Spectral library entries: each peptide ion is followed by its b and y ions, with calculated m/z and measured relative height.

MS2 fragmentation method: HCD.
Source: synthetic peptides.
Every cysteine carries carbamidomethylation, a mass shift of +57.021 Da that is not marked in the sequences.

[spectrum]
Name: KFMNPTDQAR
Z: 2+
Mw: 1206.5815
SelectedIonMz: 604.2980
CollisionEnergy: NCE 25
Mass	I(rel)	label
374.215	333	y3
687.342	1000	y6
801.385	333	y7
932.425	667	y8
1079.494	333	y9

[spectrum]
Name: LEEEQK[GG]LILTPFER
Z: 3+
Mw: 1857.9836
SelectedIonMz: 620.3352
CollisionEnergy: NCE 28
Mass	I(rel)	label
175.119	50	y1
243.134	250	b2
274.645	220	y4++
325.169	90	y5++
372.177	60	b3
436.211	50	b6++
451.230	50	y3
492.753	90	b7++
501.219	50	b4
548.283	900	y4
549.295	260	b8++
615.864	20	y9++
629.278	130	b5
649.330	720	y5
656.361	40	b10++
679.893	20	y10++
744.414	70	y11++
762.414	1000	y6
808.936	60	y12++
871.416	140	b6
873.457	30	y13++
875.499	370	y7
984.500	350	b7
988.583	100	y8
1097.584	190	b8
1210.668	30	b9
1311.715	20	b10

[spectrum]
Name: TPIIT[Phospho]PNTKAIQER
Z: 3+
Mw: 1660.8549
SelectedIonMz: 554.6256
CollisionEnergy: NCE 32
Mass	I(rel)	label
175.119	140	y1
199.108	260	b2
312.192	150	b3
372.722	50	y6++
423.246	50	y7++
425.276	40	b4
432.220	140	y3
480.267	50	y8++
528.793	1000	y9++
545.304	240	y4
616.341	650	y5
619.300	80	y10++
675.842	270	y11++
732.385	420	y12++
744.436	140	y6
780.911	110	y13++
817.386	30	b7
845.484	150	y7
959.527	60	y8
1056.580	200	y9